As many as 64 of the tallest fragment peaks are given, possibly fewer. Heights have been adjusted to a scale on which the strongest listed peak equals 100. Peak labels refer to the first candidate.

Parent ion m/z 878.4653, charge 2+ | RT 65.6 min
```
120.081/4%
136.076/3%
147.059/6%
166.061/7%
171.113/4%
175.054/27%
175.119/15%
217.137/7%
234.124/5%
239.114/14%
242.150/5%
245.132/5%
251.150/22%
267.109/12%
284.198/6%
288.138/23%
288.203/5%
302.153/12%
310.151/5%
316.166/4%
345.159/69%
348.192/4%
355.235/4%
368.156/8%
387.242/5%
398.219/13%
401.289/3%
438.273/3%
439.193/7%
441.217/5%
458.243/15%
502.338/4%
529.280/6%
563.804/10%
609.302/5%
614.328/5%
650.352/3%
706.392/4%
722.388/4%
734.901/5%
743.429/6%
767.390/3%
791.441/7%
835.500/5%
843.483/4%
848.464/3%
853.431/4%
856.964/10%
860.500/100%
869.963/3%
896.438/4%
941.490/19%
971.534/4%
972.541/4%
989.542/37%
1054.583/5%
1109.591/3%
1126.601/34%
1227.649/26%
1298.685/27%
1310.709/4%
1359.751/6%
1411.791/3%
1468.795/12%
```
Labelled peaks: 175.119: y1 +R; 288.203: y2 +I; 401.289: y3 +I; 502.338: y4 +T; 860.500: y7 +PNF; 989.542: y8 +E; 1126.601: y9 +H; 563.804: y9++; 1227.649: y10 +T; 614.328: y10++; 1298.685: y11 +A; 706.392: y12++ +L; 1468.795: y13 +G; 734.901: y13++; 791.441: y14++ +L; 175.054: b1 +(carb)-M; 288.138: b2 +L; 345.159: b3 +G; 458.243: b4 +L; 529.280: b5 +A; 767.390: b7 +TH; 896.438: b8 +E; 971.534: y8-H2O; 147.059: a1; 171.113: LG internal; 239.114: TH internal; 242.150: GLA internal; 267.109: HE internal; 284.198: LGL internal; 310.151: ATH internal; 355.235: LGLA internal; 368.156: THE internal; 439.193: ATHE internal; 120.081: imm F; 972.541: y8-H2O iso1
Possible peptides:
1) (carb)-MLGLATHEPNFTIIR - 0.99
Molecular formula: C78H126N22O22S
Mass error: +1.3 ppm
Explained intensity: 74%
Bonds covered: 12 of 14
Organism: Homo sapiens
Residues the ladder does not order: P9-F11

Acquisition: Species of origin: Homo sapiens. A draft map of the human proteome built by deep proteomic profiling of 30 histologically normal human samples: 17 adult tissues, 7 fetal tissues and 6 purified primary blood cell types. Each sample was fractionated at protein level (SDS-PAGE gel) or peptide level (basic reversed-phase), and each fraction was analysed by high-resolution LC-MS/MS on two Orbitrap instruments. Conditions of this sample: clinical group: histologically normal; time: adult; material: monocytes; extract: basic reversed-phase peptide fractionation; method: basic reversed-phase fractionation, LTQ Orbitrap Elite; fraction: 05. Fragmentation technique: HCD.